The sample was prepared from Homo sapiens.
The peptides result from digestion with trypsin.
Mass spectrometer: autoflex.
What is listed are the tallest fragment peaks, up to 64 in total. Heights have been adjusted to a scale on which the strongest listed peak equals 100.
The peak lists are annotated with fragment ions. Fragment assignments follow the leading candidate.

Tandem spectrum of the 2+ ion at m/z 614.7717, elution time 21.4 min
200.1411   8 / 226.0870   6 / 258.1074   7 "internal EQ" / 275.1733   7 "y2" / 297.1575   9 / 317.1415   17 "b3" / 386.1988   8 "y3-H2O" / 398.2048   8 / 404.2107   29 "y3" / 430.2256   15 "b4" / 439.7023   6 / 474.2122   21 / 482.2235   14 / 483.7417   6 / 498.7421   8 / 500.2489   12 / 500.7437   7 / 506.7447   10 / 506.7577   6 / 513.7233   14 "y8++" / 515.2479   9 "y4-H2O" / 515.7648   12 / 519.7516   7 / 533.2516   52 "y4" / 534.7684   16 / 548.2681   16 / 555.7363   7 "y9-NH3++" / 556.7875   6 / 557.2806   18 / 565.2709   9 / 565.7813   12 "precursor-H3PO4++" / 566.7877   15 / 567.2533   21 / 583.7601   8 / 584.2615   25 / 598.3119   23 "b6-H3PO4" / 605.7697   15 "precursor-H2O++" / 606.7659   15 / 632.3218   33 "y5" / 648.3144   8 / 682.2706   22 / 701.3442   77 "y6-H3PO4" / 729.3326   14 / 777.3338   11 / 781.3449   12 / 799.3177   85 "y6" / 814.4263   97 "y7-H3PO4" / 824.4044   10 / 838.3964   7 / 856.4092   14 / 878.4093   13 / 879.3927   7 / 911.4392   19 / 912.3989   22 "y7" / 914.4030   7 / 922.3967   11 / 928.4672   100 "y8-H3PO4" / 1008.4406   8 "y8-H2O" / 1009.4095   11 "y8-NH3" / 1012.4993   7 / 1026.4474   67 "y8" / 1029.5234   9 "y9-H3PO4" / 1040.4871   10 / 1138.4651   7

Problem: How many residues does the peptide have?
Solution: Length: 10 residues.

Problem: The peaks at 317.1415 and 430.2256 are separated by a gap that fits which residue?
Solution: The observed gap, 113.0841, agrees with the residue mass of leucine or isoleucine (L/I), 113.0841.

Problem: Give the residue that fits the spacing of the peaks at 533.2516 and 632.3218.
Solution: A difference of 99.0702 is observed; it matches valine (V), residue mass 99.0684.

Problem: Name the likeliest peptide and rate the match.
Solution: TTNLS[+79.9663]VEEQK
Match confidence: 0.99

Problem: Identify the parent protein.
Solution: Polypeptide N-acetylgalactosaminyltransferase 3 (GALNT3, Q14435), residues 130 to 139.